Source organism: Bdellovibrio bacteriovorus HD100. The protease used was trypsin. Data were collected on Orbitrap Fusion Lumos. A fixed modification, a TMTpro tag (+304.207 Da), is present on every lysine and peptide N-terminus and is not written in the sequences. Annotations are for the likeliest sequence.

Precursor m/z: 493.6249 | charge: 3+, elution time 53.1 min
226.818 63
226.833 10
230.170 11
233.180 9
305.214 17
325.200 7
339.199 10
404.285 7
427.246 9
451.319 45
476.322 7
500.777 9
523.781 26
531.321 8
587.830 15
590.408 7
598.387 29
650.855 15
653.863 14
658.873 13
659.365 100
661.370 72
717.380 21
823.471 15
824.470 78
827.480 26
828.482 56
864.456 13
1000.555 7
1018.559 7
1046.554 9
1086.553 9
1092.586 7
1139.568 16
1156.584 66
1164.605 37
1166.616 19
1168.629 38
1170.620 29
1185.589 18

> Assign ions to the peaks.
y1 +K: 451.319
y2 +F: 598.387
y6: 1018.559
b3++ +RSE: 339.199
y6-H2O: 1000.555
y6-H2O++: 500.777
b2-NH3: 531.321
b4-NH3: 717.380
b5-NH3: 864.456
tag ion: 305.214

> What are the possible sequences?
1. RSEGFFK - highly likely

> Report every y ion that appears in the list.
y1, y2 and y6.